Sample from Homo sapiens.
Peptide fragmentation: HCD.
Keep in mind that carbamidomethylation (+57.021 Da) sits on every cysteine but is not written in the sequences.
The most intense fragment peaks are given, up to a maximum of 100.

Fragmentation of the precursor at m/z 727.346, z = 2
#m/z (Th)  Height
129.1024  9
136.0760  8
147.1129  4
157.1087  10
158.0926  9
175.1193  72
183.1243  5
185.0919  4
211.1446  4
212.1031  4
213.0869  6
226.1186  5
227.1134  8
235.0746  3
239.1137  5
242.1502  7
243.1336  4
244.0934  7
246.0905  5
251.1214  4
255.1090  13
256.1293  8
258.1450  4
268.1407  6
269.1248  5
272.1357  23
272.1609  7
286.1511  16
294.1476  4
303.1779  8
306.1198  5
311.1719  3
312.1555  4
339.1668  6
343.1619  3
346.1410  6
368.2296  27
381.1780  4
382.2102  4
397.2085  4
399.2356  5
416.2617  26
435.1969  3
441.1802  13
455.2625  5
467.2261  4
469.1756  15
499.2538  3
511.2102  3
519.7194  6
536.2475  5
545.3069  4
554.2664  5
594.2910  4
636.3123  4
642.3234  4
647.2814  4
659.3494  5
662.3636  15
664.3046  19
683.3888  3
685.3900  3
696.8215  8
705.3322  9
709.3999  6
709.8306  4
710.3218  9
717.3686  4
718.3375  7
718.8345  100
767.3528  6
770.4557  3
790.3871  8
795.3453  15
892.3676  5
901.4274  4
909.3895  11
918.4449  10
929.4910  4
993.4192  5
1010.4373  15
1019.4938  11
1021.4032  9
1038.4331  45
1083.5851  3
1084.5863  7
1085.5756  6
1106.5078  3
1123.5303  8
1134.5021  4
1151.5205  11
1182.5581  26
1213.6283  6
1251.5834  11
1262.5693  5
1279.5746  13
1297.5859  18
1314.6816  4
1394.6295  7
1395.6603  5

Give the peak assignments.
136.0760 → Y immonium
157.1087 → y(1)-H2O
158.0926 → y(1)-NH3
175.1193 → y(1)
242.1502 → LQ internal
243.1336 → EL internal
244.0934 → NE internal
246.0905 → MN internal
255.1090 → b(2)-NH3
272.1357 → b(2)
286.1511 → y(2)-NH3
303.1779 → y(2)
399.2356 → y(3)-NH3
416.2617 → y(3)
435.1969 → b(3)
511.2102 → b(8)-NH3²⁺
519.7194 → b(8)²⁺
536.2475 → b(4)
545.3069 → y(4)
636.3123 → a(5)
642.3234 → y(5)-NH3
647.2814 → b(5)-NH3
659.3494 → y(5)
664.3046 → b(5)
718.3375 → precursor-H2O²⁺
718.8345 → precursor-NH3²⁺
767.3528 → a(6)
790.3871 → y(6)
795.3453 → b(6)
892.3676 → b(7)-NH3
901.4274 → y(7)-NH3
909.3895 → b(7)
918.4449 → y(7)
1010.4373 → a(8)
1019.4938 → y(8)
1021.4032 → b(8)-NH3
1038.4331 → b(8)
1151.5205 → b(9)
1182.5581 → y(9)
1251.5834 → a(10)
1279.5746 → b(10)
1297.5859 → y(10)

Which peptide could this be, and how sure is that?
RDYTQMNELQR
ID confidence: 99%

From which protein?
Glutathione peroxidase 1 (GPX1, P07203), residues 54 to 64.